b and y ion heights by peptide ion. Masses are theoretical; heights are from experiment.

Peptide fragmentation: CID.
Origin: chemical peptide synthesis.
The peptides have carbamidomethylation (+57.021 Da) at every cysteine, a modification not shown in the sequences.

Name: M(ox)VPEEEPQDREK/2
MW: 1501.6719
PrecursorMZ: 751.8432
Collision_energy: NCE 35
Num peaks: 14
247.111 2 b2
432.257 8 y3
515.744 2 y8²⁺
547.283 2 y4
602.249 2 b5
628.791 100 y10²⁺
675.342 1 y5
678.790 1 b11²⁺
731.292 4 b6
772.395 16 y6
901.437 7 y7
1030.480 6 y8
1071.430 3 b9
1256.575 24 y10

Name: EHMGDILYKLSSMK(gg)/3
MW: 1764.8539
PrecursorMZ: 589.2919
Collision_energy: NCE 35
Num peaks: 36
199.578 6 b3²⁺
228.089 6 b4²⁺
240.118 2 y3²⁺
261.156 60 y1
267.109 11 b2
283.634 1 y4²⁺
285.602 2 b5²⁺
340.176 4 y5²⁺
342.145 7 b6²⁺
392.196 18 y2
398.149 9 b3
404.223 5 y6²⁺
455.171 3 b4
479.228 22 y3
480.218 7 b8²⁺
485.755 9 y7²⁺
542.297 16 y8²⁺
544.266 28 b9²⁺
566.260 24 y4
570.198 100 b5
598.839 15 y9²⁺
600.808 6 b10²⁺
644.324 22 b11²⁺
656.352 7 y10²⁺
679.344 31 y5
683.282 23 b6
684.863 22 y11²⁺
687.840 10 b12²⁺
750.383 33 y12²⁺
753.360 59 b13²⁺
796.366 15 b7
807.439 13 y6
818.913 15 y13²⁺
959.429 13 b8
970.503 15 y7
1083.587 2 y8

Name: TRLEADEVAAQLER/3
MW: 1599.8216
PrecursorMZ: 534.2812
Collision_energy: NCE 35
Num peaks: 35
175.119 9 y1
258.156 3 b2
273.156 5 y4²⁺
286.164 2 b5²⁺
304.162 28 y2
308.674 15 y5²⁺
343.677 2 b6²⁺
344.193 26 y6²⁺
371.240 3 b3
393.727 9 y7²⁺
408.198 10 b7²⁺
417.246 34 y3
457.733 76 b8²⁺
493.251 100 b9²⁺
500.283 5 b4
515.762 7 y9²⁺
528.770 5 b10²⁺
545.304 47 y4
551.280 2 y10²⁺
571.320 4 b5
592.799 30 b11²⁺
615.802 3 y11²⁺
616.341 78 y5
649.341 46 b12²⁺
672.344 2 y12²⁺
686.347 44 b6
687.378 90 y6
713.862 35 b13²⁺
750.394 9 y13²⁺
786.447 4 y7
815.389 26 b7
914.458 25 b8
915.489 8 y8
985.495 11 b9
1056.532 1 b10

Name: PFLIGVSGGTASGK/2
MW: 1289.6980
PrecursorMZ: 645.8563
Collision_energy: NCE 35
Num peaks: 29
204.134 2 y2
245.128 23 b2
291.166 3 y3
358.213 41 b3
362.203 3 y4
382.201 2 y9²⁺
410.712 2 y10²⁺
463.251 3 y5
467.254 1 y11²⁺
471.297 24 b4
520.273 6 y6
523.796 5 y12²⁺
528.318 13 b5
577.294 24 y7
597.330 7 y13²⁺
627.386 78 b6
664.326 49 y8
714.419 14 b7
763.394 23 y9
771.440 5 b8
820.416 100 y10
828.461 4 b9
929.509 2 b10
933.500 39 y11
1000.546 3 b11
1046.584 28 y12
1087.578 3 b12
1144.600 2 b13
1193.652 2 y13

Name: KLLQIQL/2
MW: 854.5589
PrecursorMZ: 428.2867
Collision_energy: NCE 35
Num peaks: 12
132.102 23 y1
242.186 32 b2
260.160 36 y2
298.710 6 b5²⁺
355.270 31 b3
362.739 69 b6²⁺
373.245 51 y3
483.329 56 b4
501.303 22 y4
596.413 59 b5
614.387 13 y5
724.472 100 b6

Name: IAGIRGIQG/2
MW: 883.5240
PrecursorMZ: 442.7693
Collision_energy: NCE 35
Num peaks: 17
185.128 35 b2
204.098 14 y2
242.150 6 b3
284.682 1 b6²⁺
341.224 5 b7²⁺
350.709 14 y7²⁺
355.234 9 b4
374.203 4 y4
386.227 15 y8²⁺
405.253 81 b8²⁺
511.335 10 b5
530.305 21 y5
568.357 4 b6
643.389 3 y6
681.441 39 b7
700.410 100 y7
771.447 19 y8

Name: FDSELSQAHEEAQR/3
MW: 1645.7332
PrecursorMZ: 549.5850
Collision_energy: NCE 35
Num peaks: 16
263.103 13 b2
350.135 2 b3
374.215 1 y3
385.183 1 y6²⁺
420.702 3 y7²⁺
479.177 2 b4
484.731 4 y8²⁺
508.228 1 b9²⁺
528.247 24 y9²⁺
584.789 23 y10²⁺
592.261 3 b5
632.300 1 y5
649.310 10 y11²⁺
692.826 100 y12²⁺
750.340 17 y13²⁺
769.359 1 y6

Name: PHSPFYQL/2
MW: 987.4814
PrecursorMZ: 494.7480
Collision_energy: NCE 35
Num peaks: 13
235.119 9 b2
260.160 10 y2
322.151 5 b3
365.171 11 b6²⁺
419.204 3 b4
423.224 9 y3
429.201 100 b7²⁺
566.272 20 b5
570.292 1 y4
667.345 8 y5
729.336 23 b6
754.377 3 y6
857.394 22 b7

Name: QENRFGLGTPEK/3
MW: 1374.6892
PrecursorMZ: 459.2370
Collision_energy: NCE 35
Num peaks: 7
373.208 25 y3
474.256 12 y4
531.277 100 y5
550.778 88 b10²⁺
559.801 38 y10²⁺
644.361 25 y6
701.383 12 y7

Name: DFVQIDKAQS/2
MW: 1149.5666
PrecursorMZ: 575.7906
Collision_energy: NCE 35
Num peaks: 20
234.108 2 y2
263.103 11 b2
305.146 2 y3
362.171 14 b3
395.209 2 y7²⁺
423.721 2 b7²⁺
433.241 3 y4
444.743 7 y8²⁺
459.240 14 b8²⁺
490.230 8 b4
523.269 100 b9²⁺
548.267 17 y5
603.314 16 b5
661.352 12 y6
718.341 4 b6
789.410 15 y7
846.436 9 b7
888.479 3 y8
917.473 16 b8
1045.531 3 b9

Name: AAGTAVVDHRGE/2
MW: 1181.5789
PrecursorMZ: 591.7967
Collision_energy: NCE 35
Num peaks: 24
200.103 3 b3
301.151 13 b4
356.672 3 y6²⁺
361.183 15 y3
372.188 17 b5
406.206 4 y7²⁺
411.709 3 b9²⁺
441.725 17 y8²⁺
471.256 15 b6
489.759 31 b10²⁺
492.249 15 y9²⁺
498.242 78 y4
518.270 10 b11²⁺
520.760 79 y10²⁺
556.278 23 y11²⁺
570.325 21 b7
613.269 61 y5
685.352 10 b8
712.337 100 y6
811.406 49 y7
822.410 14 b9
882.443 49 y8
983.490 2 y9
1040.512 4 y10